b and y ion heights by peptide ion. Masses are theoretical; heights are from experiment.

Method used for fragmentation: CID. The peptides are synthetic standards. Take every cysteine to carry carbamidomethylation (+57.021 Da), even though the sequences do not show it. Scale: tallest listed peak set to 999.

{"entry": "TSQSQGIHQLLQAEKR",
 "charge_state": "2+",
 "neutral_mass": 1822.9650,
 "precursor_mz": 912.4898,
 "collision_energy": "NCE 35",
 "MZ": [303.214, 432.257, 503.294, 532.236, 561.823, 589.258, 597.317, 618.365, 631.352, 646.875, 696.865, 702.342, 710.905, 744.436, 754.421, 761.386, 818.450, 825.434, 839.401, 857.520, 861.966, 967.459, 985.579, 1080.543, 1122.638, 1193.627, 1235.722, 1292.743, 1321.686, 1392.723, 1420.802, 1507.834, 1521.766, 1649.861],
 "height": [130, 40, 140, 20, 40, 30, 20, 20, 220, 50, 20, 110, 40, 330, 270, 20, 100, 20, 260, 400, 100, 230, 430, 220, 999, 220, 100, 370, 180, 90, 40, 60, 230, 150],
 "label": ["y2", "y3", "y4", "b5", "y9 2+", "b6", "b11 2+", "y10 2+", "y5", "y11 2+", "b13 2+", "b7", "y12 2+", "y6", "y13 2+", "b14 2+", "y14 2+", "b15 2+", "b8", "y7", "y15 2+", "b9", "y8", "b10", "y9", "b11", "y10", "y11", "b12", "b13", "y12", "y13", "b14", "b15"]}

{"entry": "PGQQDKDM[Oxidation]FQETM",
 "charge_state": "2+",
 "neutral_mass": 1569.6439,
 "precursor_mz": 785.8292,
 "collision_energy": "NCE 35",
 "MZ": [251.106, 283.140, 380.149, 385.177, 508.207, 523.220, 526.226, 580.734, 596.259, 644.763, 654.321, 655.276, 660.780, 708.792, 711.304, 737.303, 769.348, 802.311, 916.383, 917.338, 1045.433, 1063.451, 1191.510, 1320.552],
 "height": [50, 20, 30, 10, 70, 30, 50, 10, 130, 30, 50, 90, 480, 130, 999, 60, 90, 10, 160, 100, 60, 290, 310, 180],
 "label": ["y2", "b3", "y3", "b7 2+", "y4", "y8 2+", "b5", "y9 2+", "b10 2+", "y10 2+", "b6", "y5", "b11 2+", "y11 2+", "b12 2+", "y12 2+", "b7", "y6", "b8", "y7", "y8", "b9", "b10", "b11"]}

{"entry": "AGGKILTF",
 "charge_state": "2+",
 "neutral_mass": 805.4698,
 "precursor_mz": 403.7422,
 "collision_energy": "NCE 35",
 "MZ": [129.066, 157.595, 166.086, 186.087, 267.134, 314.182, 321.203, 339.713, 368.224, 380.218, 427.266, 493.302, 540.350, 621.397, 641.398, 678.419, 735.440],
 "height": [60, 10, 689, 20, 310, 30, 100, 30, 30, 80, 50, 30, 370, 50, 999, 230, 100],
 "label": ["b2", "b4 2+", "y1", "b3", "y2", "b4", "b7 2+", "y6 2+", "y7 2+", "y3", "b5", "y4", "b6", "y5", "b7", "y6", "y7"]}

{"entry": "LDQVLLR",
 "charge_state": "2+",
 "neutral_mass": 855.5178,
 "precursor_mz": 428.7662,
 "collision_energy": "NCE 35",
 "MZ": [175.119, 229.118, 288.203, 314.711, 357.177, 372.224, 401.287, 456.245, 500.355, 569.329, 628.414, 682.413, 743.441],
 "height": [250, 440, 420, 360, 380, 30, 999, 230, 609, 190, 839, 130, 210],
 "label": ["y1", "b2", "y2", "y5 2+", "b3", "y6 2+", "y3", "b4", "y4", "b5", "y5", "b6", "y6"]}

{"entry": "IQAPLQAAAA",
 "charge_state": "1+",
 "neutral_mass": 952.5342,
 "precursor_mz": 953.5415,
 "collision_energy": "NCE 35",
 "MZ": [410.240, 431.225, 523.324, 641.362, 651.382, 712.399, 722.420, 793.457, 864.494],
 "height": [70, 10, 30, 410, 120, 340, 280, 569, 999],
 "label": ["b4", "y5", "b5", "y7", "b6", "y8", "b7", "b8", "b9"]}

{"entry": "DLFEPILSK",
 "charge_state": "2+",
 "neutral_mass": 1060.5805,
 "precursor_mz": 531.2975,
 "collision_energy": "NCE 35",
 "MZ": [229.118, 230.660, 234.145, 347.229, 376.187, 417.242, 460.313, 473.784, 505.229, 557.366, 686.408, 715.366, 828.450, 833.477, 915.482],
 "height": [220, 20, 60, 60, 110, 220, 10, 40, 200, 460, 410, 30, 70, 999, 30],
 "label": ["b2", "y4 2+", "y2", "y3", "b3", "y7 2+", "y4", "y8 2+", "b4", "y5", "y6", "b6", "b7", "y7", "b8"]}

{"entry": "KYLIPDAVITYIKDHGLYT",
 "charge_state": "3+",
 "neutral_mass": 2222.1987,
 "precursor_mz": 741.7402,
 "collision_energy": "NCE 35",
 "MZ": [283.129, 292.166, 353.164, 396.213, 401.229, 405.250, 450.763, 453.234, 473.753, 507.305, 518.334, 555.285, 557.829, 590.293, 605.809, 615.386, 639.361, 662.351, 695.903, 705.320, 711.885, 730.413, 747.404, 759.950, 801.451, 804.917, 817.464, 833.415, 853.443, 885.993, 900.519, 909.985, 914.504, 946.499, 966.527, 971.046, 1013.603, 1048.059, 1052.578, 1109.563, 1114.651, 1210.610, 1277.714, 1323.694, 1390.798],
 "height": [70, 30, 20, 20, 30, 40, 40, 10, 30, 40, 240, 50, 60, 40, 60, 40, 90, 100, 40, 140, 260, 410, 20, 20, 110, 20, 50, 80, 759, 100, 280, 120, 70, 100, 509, 500, 120, 999, 100, 60, 50, 110, 20, 30, 10],
 "label": ["y2", "b2", "y6 2+", "y3", "b7 2+", "b3", "b8 2+", "y4", "y8 2+", "b9 2+", "b4", "y9 2+", "b10 2+", "y5", "y10 2+", "b5", "b11 2+", "y11 2+", "b12 2+", "y6", "y12 2+", "b6", "y13 2+", "b13 2+", "b7", "y14 2+", "b14 2+", "y7", "y15 2+", "b15 2+", "b8", "y16 2+", "b16 2+", "y8", "y17 2+", "b17 2+", "b9", "y18 2+", "b18 2+", "y9", "b10", "y10", "b11", "y11", "b12"]}